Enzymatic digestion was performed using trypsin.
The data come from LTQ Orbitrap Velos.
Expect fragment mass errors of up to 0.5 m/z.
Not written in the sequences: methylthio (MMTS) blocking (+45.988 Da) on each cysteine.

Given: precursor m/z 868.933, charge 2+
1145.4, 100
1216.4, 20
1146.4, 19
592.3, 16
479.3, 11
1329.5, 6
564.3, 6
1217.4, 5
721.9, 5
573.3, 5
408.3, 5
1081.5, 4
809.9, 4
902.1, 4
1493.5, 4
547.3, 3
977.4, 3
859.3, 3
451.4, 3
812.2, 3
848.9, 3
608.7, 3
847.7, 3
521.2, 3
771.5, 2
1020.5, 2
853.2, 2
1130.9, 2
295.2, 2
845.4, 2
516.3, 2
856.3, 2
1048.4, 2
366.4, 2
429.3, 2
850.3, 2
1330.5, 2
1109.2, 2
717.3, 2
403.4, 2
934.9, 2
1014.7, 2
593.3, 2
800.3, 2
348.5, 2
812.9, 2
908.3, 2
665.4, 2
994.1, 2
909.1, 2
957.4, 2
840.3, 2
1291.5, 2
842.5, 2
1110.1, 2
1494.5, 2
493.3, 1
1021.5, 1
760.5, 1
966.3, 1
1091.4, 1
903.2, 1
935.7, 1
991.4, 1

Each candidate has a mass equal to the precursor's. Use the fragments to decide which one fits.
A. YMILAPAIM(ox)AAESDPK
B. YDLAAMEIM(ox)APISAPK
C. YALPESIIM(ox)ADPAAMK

A
How many b and y ions match? 19 for A, 2 for B and 2 for C.

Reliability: high, 99%
Explained peaks:
y11: 1145.4
y12: 1216.4
y11 13C: 1146.4
b5: 592.3
y13: 1329.5
y12 13C: 1217.4
y14^2+: 721.9
y11^2+: 573.3
b14: 1493.5
y9: 977.4
y12^2+: 608.7
b4: 521.2
b9: 1020.5
b2: 295.2
a8: 845.4
y10: 1048.4
y13 13C: 1330.5
b5 13C: 593.3
b14 13C: 1494.5
b9 13C: 1021.5